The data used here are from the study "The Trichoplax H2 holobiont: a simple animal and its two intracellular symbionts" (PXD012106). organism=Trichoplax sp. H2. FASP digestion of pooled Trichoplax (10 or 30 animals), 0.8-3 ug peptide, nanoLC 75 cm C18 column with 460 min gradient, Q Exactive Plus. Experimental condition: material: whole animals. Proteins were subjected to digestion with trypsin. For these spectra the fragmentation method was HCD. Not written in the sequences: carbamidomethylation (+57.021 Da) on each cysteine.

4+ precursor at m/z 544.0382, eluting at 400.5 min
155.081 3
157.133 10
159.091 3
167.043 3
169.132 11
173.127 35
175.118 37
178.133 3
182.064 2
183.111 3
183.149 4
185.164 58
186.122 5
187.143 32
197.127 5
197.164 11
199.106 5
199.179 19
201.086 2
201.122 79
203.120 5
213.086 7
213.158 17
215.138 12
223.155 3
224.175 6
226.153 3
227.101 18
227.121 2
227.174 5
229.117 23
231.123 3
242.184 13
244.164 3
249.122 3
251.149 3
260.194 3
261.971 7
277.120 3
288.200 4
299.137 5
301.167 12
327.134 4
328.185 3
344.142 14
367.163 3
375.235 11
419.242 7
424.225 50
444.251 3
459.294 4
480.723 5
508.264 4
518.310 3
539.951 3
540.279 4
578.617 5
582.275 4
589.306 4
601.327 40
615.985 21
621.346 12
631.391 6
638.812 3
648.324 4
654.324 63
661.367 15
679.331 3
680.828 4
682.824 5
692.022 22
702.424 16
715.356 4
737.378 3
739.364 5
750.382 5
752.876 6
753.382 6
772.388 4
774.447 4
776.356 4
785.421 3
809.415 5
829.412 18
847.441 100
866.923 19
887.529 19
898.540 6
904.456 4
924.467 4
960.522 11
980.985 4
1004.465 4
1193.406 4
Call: VLDLDLFREDKGGNPESIR
Assignment confidence: 0.99
Modified residues: none | Elemental formula: C94H153N27O32 | Theoretical neutral mass: 2172.1175 Da | Precursor error: +2.8 ppm | Cleavages seen: 12 of 18 | Order not shown by the fragments: F7-K11, G13-N14, P15-E16
Peak assignments: 654.324 y17(3+), 185.164 a2, 601.327 y5, 175.118 y1, 692.022 y18(3+), 615.985 y16(3+), 866.923 y15(2+), 829.412 y8, 213.158 b2, 344.142 int(DLD), 301.167 y5(2+), 375.235 y3, 753.382 y13(2+) 13C, 752.876 y13(2+), 809.415 y14(2+), 980.985 y17(2+), 288.200 y2, 772.388 y7, 539.951 y14(3+), 328.185 b3